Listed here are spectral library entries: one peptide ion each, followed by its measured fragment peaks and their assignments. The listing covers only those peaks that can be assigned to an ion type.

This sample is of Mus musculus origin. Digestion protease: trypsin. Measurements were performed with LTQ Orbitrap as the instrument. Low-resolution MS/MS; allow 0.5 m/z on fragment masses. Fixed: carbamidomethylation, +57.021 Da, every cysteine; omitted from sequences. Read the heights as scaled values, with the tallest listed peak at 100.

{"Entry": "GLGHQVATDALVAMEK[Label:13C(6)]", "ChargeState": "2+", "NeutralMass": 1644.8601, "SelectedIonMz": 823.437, "data": [[493.27,17,"b5"],[583.05,14,"y5"],[592.28,42,"b6"],[709.75,18,"y13 2+"],[738.17,21,"y14 2+ or b15-H2O 2+"],[767.29,25,"y7"],[814.11,68,"parent-H2O 2+"],[882.42,13,"y8"],[983.33,27,"y9"],[1054.33,100,"y10"],[1063.26,17,"b11"],[1153.25,85,"y11"],[1154.42,22,"y11 isotope"],[1162.41,37,"b12"],[1233.65,15,"b13"],[1281.53,23,"y12"]]}
Match confidence: 99%

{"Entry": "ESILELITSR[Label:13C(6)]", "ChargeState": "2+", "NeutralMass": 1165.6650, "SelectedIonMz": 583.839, "data": [[268.25,9,"y2"],[312.32,11,"b3-H2O"],[369.20,100,"y3"],[425.15,10,"b4-H2O"],[443.29,7,"b4"],[482.40,64,"y4"],[572.24,10,"b5"],[574.57,39,"parent-H2O 2+"],[595.53,66,"y5"],[706.42,7,"y6-H2O"],[724.61,51,"y6"],[725.47,7,"y6 isotope"],[770.54,9,"a7"],[798.41,15,"b7"],[837.54,25,"y7"],[881.48,16,"b8-H2O"],[950.41,8,"y8"]]}
Match confidence: 99%